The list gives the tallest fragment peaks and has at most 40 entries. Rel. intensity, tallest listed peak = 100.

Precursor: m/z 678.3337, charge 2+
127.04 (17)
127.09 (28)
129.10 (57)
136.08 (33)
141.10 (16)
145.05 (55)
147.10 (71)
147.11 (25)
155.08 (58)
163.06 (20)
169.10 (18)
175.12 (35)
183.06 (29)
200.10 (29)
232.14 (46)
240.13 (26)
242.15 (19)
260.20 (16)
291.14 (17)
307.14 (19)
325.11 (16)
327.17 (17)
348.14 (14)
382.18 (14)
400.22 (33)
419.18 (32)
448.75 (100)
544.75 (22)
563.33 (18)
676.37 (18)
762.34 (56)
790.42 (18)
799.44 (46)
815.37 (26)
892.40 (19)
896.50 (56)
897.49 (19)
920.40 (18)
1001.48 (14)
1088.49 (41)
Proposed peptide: GPLPAASPSGSSN[+0.9840]GR
Conf.: 0.80
Explained peaks:
127.04 (17) = n/a
127.09 (28) = a2
129.10 (57) = n/a
136.08 (33) = n/a
141.10 (16) = n/a
145.05 (55) = n/a
147.10 (71) = n/a
147.11 (25) = n/a
155.08 (58) = b2
163.06 (20) = n/a
169.10 (18) = n/a
175.12 (35) = y1
183.06 (29) = n/a
200.10 (29) = n/a
232.14 (46) = y2
240.13 (26) = internal PAA
242.15 (19) = n/a
260.20 (16) = n/a
291.14 (17) = n/a
307.14 (19) = n/a
325.11 (16) = n/a
327.17 (17) = internal PAAS
348.14 (14) = n/a
382.18 (14) = n/a
400.22 (33) = n/a
419.18 (32) = n/a
448.75 (100) = n/a
544.75 (22) = y12++
563.33 (18) = n/a
676.37 (18) = n/a
762.34 (56) = y8
790.42 (18) = n/a
799.44 (46) = n/a
815.37 (26) = n/a
892.40 (19) = n/a
896.50 (56) = n/a
897.49 (19) = n/a
920.40 (18) = y10
1001.48 (14) = n/a
1088.49 (41) = y12

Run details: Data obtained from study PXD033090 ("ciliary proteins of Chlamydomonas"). Source organism: Chlamydomonas reinhardtii. Conditions of this sample: strain: 21gr (CC-1690, mt+); genotype: wild type; material: cilia. Proteins were cut into peptides with trypsin. Spectra from Q Exactive HF, fragmentation method HCD.